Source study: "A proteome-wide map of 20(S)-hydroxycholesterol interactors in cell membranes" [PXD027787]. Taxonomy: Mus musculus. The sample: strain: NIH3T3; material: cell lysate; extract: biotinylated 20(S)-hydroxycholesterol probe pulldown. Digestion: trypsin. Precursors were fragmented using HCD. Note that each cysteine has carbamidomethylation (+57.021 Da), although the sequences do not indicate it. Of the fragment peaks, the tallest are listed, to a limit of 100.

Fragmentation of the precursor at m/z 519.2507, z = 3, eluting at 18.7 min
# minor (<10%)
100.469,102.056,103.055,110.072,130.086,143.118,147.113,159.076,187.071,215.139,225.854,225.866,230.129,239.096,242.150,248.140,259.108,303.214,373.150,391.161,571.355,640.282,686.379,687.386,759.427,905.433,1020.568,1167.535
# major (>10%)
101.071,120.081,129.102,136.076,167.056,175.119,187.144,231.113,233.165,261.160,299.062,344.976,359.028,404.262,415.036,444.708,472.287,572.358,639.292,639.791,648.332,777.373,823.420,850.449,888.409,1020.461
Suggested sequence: FIQFDQEEDTKR (near certain)
Modifications: none; Elemental formula: C68H102N18O24; Theoretical neutral mass: 1554.7314 Da; Matched intensity: 52%; Bond coverage: 9 of 11; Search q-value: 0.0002; From protein: Ufm1-specific protease 2 (Ufsp2, Q99K23); Position in protein: 79-90; Neutral mass: 1554.730 Da; Order not shown by the fragments: F1-I2, E8-D9
Interpreted peaks:
m/z 175.119: y1 +R
m/z 303.214: y2 +K
m/z 404.262: y3 +T
m/z 648.332: y5 +ED
m/z 777.373: y6 +E
m/z 905.433: y7 +Q
m/z 1020.461: y8 +D
m/z 1167.535: y9 +F
m/z 261.160: b2 +FI
m/z 888.409: y7-NH3
m/z 444.708: y7-NH3 2+
m/z 639.292: y10-H2O 2+
m/z 639.791: y10-NH3 2+
m/z 233.165: a2
m/z 242.150: int. IQ
m/z 391.161: int. QFD
m/z 101.071: imm. Q
m/z 102.056: imm. E
m/z 120.081: imm. F